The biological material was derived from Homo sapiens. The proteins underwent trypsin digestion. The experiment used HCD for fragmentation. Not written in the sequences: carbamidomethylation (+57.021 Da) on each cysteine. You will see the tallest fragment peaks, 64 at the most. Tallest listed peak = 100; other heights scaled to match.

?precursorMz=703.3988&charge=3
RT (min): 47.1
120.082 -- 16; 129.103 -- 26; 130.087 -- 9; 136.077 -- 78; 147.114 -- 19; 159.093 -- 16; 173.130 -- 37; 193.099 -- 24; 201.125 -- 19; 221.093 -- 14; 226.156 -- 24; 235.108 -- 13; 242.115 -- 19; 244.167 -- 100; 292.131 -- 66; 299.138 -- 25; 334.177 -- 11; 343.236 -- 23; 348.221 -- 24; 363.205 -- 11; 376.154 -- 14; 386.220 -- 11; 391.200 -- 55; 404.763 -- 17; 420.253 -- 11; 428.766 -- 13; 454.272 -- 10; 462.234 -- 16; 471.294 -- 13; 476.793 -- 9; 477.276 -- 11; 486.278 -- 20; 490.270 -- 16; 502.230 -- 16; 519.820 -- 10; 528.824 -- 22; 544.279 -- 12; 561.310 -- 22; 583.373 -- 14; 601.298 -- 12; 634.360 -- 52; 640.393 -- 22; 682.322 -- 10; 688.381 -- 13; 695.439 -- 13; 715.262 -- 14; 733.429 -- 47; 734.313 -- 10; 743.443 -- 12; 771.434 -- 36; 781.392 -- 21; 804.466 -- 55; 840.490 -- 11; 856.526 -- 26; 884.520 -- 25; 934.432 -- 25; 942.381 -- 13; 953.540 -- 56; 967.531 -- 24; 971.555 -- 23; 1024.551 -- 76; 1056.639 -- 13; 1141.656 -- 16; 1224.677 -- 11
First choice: KRIGQGMLSIGYAVYQVPK
Chance of being right: 0.99
Also possible: n/a
Chemical formula: C96H158N26O25S | Explained intensity: 73% | Bond coverage: 14 of 18 | Species: Homo sapiens | Order taken from the database: K1-Q5
Assignments:
120.082 -- 16 unknown; 129.103 -- 26 y1-H2O; 130.087 -- 9 y1-NH3; 136.077 -- 78 Y immonium; 147.114 -- 19 y1; 159.093 -- 16 unknown; 173.130 -- 37 internal LS-CO; 193.099 -- 24 internal GY-CO; 201.125 -- 19 internal LS; 221.093 -- 14 internal GY; 226.156 -- 24 y2-H2O; 235.108 -- 13 internal YA; 242.115 -- 19 unknown; 244.167 -- 100 y2; 292.131 -- 66 internal YQ; 299.138 -- 25 unknown; 334.177 -- 11 internal IGY; 343.236 -- 23 y3; 348.221 -- 24 unknown; 363.205 -- 11 unknown; 376.154 -- 14 unknown; 386.220 -- 11 b7++; 391.200 -- 55 internal VYQ; 404.763 -- 17 unknown; 420.253 -- 11 unknown; 428.766 -- 13 unknown; 454.272 -- 10 y4-NH3; 462.234 -- 16 unknown; 471.294 -- 13 y4; 476.793 -- 9 unknown; 477.276 -- 11 b9-H2O++; 486.278 -- 20 b9++; 490.270 -- 16 internal VYQV; 502.230 -- 16 unknown; 519.820 -- 10 unknown; 528.824 -- 22 unknown; 544.279 -- 12 unknown; 561.310 -- 22 unknown; 583.373 -- 14 b5; 601.298 -- 12 unknown; 634.360 -- 52 y5; 640.393 -- 22 b6; 682.322 -- 10 unknown; 688.381 -- 13 b13++; 695.439 -- 13 unknown; 715.262 -- 14 unknown; 733.429 -- 47 y6; 734.313 -- 10 unknown; 743.443 -- 12 a7; 771.434 -- 36 b7; 781.392 -- 21 unknown; 804.466 -- 55 y7; 840.490 -- 11 unknown; 856.526 -- 26 a8; 884.520 -- 25 b8; 934.432 -- 25 unknown; 942.381 -- 13 unknown; 953.540 -- 56 b9-H2O; 967.531 -- 24 y8; 971.555 -- 23 b9; 1024.551 -- 76 y9; 1056.639 -- 13 unknown; 1141.656 -- 16 b11; 1224.677 -- 11 y11